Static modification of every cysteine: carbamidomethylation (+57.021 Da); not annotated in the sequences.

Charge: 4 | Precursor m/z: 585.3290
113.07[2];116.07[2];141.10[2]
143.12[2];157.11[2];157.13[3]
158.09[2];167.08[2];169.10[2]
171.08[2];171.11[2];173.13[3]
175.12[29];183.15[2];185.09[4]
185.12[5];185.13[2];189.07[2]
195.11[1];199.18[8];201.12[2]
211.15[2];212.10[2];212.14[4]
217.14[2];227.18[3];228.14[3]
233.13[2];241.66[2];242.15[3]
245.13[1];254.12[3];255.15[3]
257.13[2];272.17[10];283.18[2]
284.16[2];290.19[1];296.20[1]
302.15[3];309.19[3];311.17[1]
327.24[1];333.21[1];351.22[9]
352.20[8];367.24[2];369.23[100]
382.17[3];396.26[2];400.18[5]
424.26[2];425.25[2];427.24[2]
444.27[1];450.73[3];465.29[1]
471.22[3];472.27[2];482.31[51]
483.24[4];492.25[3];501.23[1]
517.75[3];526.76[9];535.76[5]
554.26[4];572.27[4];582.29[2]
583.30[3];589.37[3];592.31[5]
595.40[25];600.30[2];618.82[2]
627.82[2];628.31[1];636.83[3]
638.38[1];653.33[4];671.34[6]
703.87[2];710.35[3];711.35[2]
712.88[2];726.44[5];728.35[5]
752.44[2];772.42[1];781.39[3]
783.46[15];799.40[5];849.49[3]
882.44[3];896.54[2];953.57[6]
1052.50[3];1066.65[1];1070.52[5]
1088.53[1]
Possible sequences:
* APSSQTVGATTSLALGLGMLLPPR [firm]
Bonds covered: 16 of 23
Source protein: Sperm acrosome membrane-associated protein 4 (SPACA4, Q8TDM5)
Residues: 99-122
Observed mass: 2337.287 Da
Stretches of unproven order: A1-P2, S3-Q5, G8-A9, T10-S12, L13-A14
Fragment ions:
ion	m/z
a2	141.10
internal LG-CO	143.12
y1-H2O	157.11
internal LA-CO	157.13
y1-NH3	158.09
internal PS-H2O	167.08
b2	169.10
internal LG	171.11
internal TV-CO	173.13
y1	175.12
internal LP-CO	183.15
internal PS	185.09
y3++	185.12
internal LA	185.13
internal GM	189.07
internal PP	195.11
internal LL-CO	199.18
internal TV	201.12
internal LP	211.15
internal ML-CO	217.14
internal LL	227.18
a3	228.14
y4++	241.66
internal ALG	242.15
internal ML	245.13
y2-NH3	255.15
y2	272.17
internal LGM	302.15
y3-H2O	351.22
y3-NH3	352.20
y3	369.23
internal PSSQ	400.18
b5	471.22
y4	482.31
internal PSSQT	501.23
b6-H2O	554.26
b6	572.27
y5	595.40
internal PSSQTV	600.30
b7-H2O	653.33
b7	671.34
b8-H2O	710.35
y6	726.44
b9-H2O	781.39
y7	783.46
b9	799.40
b10-H2O	882.44
y8	896.54
y9	953.57
y10	1066.65
b12-H2O	1070.52
b12	1088.53

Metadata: The sample was taken from Homo sapiens. Peptides were produced with trypsin as the protease. Frag. method: HCD.